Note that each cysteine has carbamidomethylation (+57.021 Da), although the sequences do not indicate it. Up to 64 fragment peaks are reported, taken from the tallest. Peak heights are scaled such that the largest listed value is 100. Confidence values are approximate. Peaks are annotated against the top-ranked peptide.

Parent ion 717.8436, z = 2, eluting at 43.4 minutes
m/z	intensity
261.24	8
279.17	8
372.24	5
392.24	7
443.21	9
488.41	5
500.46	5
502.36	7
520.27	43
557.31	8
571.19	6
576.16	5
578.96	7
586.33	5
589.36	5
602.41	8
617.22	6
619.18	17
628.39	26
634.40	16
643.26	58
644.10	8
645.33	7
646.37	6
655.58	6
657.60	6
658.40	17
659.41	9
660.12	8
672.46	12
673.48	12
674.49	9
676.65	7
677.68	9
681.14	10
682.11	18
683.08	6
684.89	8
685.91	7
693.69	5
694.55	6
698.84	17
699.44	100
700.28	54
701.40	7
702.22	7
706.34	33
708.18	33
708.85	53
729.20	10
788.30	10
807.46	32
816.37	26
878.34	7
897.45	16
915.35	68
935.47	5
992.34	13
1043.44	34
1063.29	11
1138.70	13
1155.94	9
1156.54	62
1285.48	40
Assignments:
279.17,y2 +EM
392.24,y3 +I
520.27,y4 +Q
619.18,y5 +V
706.34,y6 +S
807.46,y7 +T
878.34,y8 +A
935.47,y9 +G
992.34,y10 +G
1063.29,y11 +A
372.24,b3 +LEE
443.21,b4 +A
557.31,b6 +GG
628.39,b7 +A
729.20,b8 +T
816.37,b9 +S
915.35,b10 +V
1043.44,b11 +Q
1156.54,b12 +I
1285.48,b13 +E
897.45,b10-H2O
1138.70,b12-H2O
788.30,a9
708.85,precursor-H2O++
Putative IDs:
* LEEAGGATSVQIEM 0.99
Mods: none; Molecular formula: C59H99N15O24S; Cleavages seen: 11 of 13; Neutral mass: 1433.673 Da

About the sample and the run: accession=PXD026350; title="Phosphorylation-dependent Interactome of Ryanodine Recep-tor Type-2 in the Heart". This one is from Mus musculus. Sample details: material: heart ventricle lysate; treatment: no antibody (beads only). The digest was prepared with trypsin. Note that the data were acquired on LTQ Orbitrap Discovery with CID fragmentation. Fragment m/z values are accurate only to about 0.5.